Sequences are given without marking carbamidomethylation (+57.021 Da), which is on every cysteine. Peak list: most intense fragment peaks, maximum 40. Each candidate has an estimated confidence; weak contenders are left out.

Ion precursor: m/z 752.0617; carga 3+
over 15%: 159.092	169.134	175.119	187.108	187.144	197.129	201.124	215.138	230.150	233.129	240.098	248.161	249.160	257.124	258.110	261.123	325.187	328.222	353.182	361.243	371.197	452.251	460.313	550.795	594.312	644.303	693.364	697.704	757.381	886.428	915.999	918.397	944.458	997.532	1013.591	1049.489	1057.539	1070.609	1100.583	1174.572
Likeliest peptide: YPYGTIEMTKGPEVIDVLTK (90%)
Theoretical neutral mass: 2253.1603 Da
Precursor mass error: +1.3 ppm
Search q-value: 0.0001
Organism: Nematostella vectensis
Precursor neutral mass: 2253.163 Da
Peaks accounted for: 230.150 y2-H2O, 233.129 a2, 248.161 y2, 261.123 b2, 361.243 y3, 460.313 y4, 697.704 y19+++, 915.999 y17++, 997.532 y18++, 1013.591 y9, 1070.609 y10

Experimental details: The sample comes from Nematostella vectensis. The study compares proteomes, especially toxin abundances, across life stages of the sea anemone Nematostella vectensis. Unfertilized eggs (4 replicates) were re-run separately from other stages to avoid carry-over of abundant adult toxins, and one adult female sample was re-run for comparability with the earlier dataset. The proteins underwent trypsin digestion. Fragmentation was carried out by HCD, with Q Exactive as the instrument.